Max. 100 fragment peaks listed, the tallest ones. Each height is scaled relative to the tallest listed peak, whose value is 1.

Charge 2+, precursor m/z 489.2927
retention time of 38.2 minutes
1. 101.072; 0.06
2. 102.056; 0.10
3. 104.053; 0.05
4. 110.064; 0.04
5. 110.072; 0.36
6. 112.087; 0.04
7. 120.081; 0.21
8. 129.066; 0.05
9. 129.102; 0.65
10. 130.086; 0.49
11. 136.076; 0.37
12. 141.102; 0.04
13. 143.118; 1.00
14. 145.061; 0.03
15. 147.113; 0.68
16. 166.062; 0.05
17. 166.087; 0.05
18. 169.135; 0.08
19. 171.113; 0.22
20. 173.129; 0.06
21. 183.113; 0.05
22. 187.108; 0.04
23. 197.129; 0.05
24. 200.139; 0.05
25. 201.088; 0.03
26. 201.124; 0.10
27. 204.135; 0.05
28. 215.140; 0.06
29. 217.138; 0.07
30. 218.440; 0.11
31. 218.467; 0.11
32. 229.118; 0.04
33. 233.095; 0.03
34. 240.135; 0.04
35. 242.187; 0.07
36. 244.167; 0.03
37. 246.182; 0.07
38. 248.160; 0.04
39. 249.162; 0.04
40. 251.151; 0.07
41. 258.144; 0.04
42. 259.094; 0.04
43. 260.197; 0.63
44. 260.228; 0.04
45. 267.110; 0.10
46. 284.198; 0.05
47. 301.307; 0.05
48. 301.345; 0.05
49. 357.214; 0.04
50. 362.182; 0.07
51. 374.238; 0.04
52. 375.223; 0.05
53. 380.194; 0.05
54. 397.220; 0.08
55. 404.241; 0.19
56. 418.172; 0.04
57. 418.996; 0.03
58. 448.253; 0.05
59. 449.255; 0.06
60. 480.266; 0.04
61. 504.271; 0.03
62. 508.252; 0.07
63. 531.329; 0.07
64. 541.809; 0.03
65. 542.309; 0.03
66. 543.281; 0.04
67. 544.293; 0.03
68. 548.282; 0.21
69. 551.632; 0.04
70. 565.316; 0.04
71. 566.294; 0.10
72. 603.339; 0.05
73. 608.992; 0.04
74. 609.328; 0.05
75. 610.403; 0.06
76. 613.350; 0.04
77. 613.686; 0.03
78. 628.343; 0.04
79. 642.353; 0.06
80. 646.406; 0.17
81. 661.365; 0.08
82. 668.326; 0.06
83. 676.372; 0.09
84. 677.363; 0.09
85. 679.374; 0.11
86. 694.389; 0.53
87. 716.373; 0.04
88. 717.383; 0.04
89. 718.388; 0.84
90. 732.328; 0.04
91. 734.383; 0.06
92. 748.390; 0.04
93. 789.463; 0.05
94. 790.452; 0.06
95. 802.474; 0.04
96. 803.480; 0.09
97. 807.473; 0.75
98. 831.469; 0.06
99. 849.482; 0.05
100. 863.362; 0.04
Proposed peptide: GIIYRDLK
Certainty: 0.50
Competing matches: GIIYRDIK 0.50
Leucine and isoleucine cannot be told apart here.
Measured neutral mass: 976.571 Da
Peak labels (first sequence):
147.113  y1
260.197  y2
375.223  y3
531.329  y4
694.389  y5
807.473  y6
404.241  y6++
171.113  b2
284.198  b3
718.388  b6
831.469  b7
129.102  y1-H2O
130.086  y1-NH3
242.187  y2-H2O
357.214  y3-H2O
676.372  y5-H2O
677.363  y5-NH3
789.463  y6-H2O
790.452  y6-NH3
143.118  a2
803.480  a7
201.124  int DL-CO
229.118  int DL
548.282  int IYRD
112.087  imm(R-NH3)
136.076  imm(Y)

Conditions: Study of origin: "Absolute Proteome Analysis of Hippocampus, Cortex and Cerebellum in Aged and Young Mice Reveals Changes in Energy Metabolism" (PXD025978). The analysed material came from Mus musculus. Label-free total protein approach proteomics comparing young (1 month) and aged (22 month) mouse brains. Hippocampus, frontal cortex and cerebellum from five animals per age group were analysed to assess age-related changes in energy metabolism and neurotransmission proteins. Conditions of this sample: strain: C57BL/10J; extract: SDS lysate, MED FASP LysC and trypsin digest. The peptides come from proteins digested with trypsin. Instrument used: Q Exactive HF. Fragmentation used: HCD.